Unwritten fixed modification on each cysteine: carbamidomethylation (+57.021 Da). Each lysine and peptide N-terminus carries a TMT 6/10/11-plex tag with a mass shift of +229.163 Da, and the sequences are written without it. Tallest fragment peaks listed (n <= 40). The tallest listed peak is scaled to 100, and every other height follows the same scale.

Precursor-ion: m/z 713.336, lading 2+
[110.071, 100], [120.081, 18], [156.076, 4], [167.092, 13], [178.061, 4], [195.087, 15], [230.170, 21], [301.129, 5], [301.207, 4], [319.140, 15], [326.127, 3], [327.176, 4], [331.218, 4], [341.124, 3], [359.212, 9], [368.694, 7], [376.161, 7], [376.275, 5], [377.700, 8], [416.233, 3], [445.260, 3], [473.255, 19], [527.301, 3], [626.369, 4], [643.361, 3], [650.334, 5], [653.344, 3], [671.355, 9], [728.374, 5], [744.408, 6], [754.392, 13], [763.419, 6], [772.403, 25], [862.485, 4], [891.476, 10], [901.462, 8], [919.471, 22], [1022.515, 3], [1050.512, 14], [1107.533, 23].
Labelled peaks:
imm(H)	110.071
b(5)	772.403
b(8)	1107.533
b(6)	919.471
cleaved tag	230.170
b(2)	473.255
imm(F)	120.081
y(2)	319.140
GH internal	195.087
b(7)	1050.512
b(5)-H2O	754.392
GH-CO internal	167.092
a(6)	891.476
b(1)	359.212
b(4)	671.355
b(6)-H2O	901.462
y(3)	376.161
a(5)	744.408
y(2)-H2O	301.129
a(1)	331.218
a(7)	1022.515
a(2)	445.260
a(4)	643.361
MGH internal	326.127
b(4)-H2O	653.344
Plausible peptides:
1) ENPTTFMGHY | 0.99
Monoisotopic mass: 1424.6597 Da; Matched intensity: 84%; Backbone bonds with an ion: 7 of 9; Protein match: Albumin (Alb, P07724); Position in protein: 153-162; Species: Mus musculus; Neutral mass: 1424.657 Da

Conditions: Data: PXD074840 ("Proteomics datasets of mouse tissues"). Organism: Mus musculus. Experimental condition: strain: C57BL/6N; sex: male and female mixed in TMT set. Digestion was done with trypsin. The spectra come from Orbitrap Exploris 240, and fragmentation was by HCD.